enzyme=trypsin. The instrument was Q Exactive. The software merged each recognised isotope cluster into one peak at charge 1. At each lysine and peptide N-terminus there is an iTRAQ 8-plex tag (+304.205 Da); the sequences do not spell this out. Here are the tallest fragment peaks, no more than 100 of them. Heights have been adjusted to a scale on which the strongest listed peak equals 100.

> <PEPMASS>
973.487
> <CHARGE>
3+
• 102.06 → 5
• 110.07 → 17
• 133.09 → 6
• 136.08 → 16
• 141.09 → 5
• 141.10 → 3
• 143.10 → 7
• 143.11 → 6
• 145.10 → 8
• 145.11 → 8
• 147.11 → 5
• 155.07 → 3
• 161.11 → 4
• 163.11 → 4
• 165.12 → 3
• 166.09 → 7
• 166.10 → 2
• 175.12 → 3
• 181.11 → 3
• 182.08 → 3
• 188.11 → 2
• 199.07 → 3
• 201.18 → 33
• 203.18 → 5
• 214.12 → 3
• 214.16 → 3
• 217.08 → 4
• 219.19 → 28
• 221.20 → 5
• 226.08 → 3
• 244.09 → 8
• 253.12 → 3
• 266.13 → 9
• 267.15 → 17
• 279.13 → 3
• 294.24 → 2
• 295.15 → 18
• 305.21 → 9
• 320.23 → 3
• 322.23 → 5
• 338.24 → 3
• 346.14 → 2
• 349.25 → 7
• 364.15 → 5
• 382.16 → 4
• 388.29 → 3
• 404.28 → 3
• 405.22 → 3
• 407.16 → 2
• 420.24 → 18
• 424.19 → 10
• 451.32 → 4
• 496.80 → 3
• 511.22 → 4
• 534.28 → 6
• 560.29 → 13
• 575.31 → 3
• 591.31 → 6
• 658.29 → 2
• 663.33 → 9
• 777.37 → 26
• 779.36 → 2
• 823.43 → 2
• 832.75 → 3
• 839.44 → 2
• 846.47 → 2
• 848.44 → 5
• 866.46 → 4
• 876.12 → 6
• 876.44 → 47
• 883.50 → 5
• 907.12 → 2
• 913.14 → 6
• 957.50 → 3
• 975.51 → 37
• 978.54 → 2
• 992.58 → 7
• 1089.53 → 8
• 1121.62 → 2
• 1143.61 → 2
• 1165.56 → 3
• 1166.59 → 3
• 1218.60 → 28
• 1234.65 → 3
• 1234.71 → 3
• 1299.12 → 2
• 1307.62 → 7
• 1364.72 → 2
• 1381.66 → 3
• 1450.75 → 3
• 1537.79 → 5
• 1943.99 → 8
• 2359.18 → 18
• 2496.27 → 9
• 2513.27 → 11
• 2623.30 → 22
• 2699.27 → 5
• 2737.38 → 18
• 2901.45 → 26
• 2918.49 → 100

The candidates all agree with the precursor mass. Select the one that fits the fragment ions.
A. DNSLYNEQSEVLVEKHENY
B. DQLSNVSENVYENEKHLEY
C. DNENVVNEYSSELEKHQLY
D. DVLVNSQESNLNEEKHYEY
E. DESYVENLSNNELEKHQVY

C, sequence DNENVVNEYSSELEKHQLY.

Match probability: 99%
Explained peaks:
immonium E	102.06
immonium H	110.07
immonium Y	136.08
y1	182.08
tag ion	305.21
y3-H2O	405.22
internal NEY	407.16
b1	420.24
y5(2+)	496.80
b2	534.28
y4	560.29
b3	663.33
b4	777.37
a5	848.44
b5	876.44
b6-H2O	957.50
b6	975.51
y5	992.58
b7	1089.53
y6	1121.62
b8	1218.60
y7	1234.71
b9	1381.66
y10	1537.79
y13	1943.99
b15	2359.18
b16	2496.27
b18	2737.38
precursor	2918.49